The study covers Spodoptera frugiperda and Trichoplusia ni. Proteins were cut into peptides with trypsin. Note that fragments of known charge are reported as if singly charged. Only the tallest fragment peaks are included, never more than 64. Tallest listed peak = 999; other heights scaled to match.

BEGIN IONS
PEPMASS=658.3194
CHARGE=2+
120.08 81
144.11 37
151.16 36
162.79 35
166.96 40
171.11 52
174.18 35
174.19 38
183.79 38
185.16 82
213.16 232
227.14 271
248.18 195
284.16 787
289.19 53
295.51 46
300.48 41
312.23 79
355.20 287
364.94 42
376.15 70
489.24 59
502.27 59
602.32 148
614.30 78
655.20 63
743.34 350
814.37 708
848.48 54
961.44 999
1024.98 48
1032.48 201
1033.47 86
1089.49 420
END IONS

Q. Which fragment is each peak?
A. {"614.30": "y4+", "743.34": "y5+ +E", "814.37": "y6+ +A", "961.44": "y7+ +F", "1032.48": "y8+ +A", "1089.49": "y9+ +G", "227.14": "b2+ +[+42.0106]-AL", "284.16": "b3+ +G", "355.20": "b4+ +A", "502.27": "b5+ +F", "171.11": "internal LG", "120.08": "imm F"}

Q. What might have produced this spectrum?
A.
- [+42.0106]-ALGAFAEEYFR, very strong

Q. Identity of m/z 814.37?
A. Peak m/z 814.37 -> y6+: the last 6 residues (AEEYFR), charge 1+.